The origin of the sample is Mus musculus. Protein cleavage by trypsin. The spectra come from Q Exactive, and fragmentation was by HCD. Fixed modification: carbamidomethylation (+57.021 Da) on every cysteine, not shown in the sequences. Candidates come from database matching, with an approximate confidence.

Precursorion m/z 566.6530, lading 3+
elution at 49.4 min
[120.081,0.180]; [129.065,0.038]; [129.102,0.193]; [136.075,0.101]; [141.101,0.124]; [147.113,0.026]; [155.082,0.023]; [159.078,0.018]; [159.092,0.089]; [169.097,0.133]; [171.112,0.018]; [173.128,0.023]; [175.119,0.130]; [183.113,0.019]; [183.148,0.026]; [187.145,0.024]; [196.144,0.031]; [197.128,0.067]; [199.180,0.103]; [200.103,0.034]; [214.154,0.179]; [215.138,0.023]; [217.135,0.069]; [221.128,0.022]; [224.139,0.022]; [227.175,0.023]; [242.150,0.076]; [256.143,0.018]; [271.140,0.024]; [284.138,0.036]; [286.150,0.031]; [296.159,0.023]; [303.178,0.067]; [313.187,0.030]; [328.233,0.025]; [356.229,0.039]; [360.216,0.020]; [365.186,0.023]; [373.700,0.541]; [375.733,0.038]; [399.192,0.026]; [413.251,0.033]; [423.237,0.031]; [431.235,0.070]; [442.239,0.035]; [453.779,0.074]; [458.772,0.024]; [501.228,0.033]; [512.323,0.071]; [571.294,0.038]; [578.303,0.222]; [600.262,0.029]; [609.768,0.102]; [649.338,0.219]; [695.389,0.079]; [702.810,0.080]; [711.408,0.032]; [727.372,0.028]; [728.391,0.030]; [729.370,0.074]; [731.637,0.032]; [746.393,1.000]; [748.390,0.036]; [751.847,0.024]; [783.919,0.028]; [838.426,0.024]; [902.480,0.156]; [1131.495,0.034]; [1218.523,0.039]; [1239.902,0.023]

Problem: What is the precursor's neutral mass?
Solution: The calculation (m/z − 1.00728) × 3 returns 1696.937 Da.

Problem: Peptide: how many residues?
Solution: Number of residues: 14.

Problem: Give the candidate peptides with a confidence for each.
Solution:
  QIAQK[+114.0429]IGVPAFQQR: confident, 99%

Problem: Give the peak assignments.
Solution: y6 746.393, y6++ 373.700, y4 578.303, y5 649.338, F immonium 120.081, a2 214.154, y8 902.480, int PA 169.097, y1 175.119, int PA-CO 141.101, b2 242.150, y6-NH3 729.370, y3 431.235, int VP 197.128, y2 303.178, int K[+114.0429]I 356.229, int AQK[+114.0429] 442.239, int AQ 200.103, int K[+114.0429]IG 413.251, y2-NH3 286.150, y7++ 423.237, b3 313.187, int K[+114.0429]I-CO 328.233, y6-NH3++ 365.186, b3-NH3 296.159, b2-H2O 224.139, int IG 171.112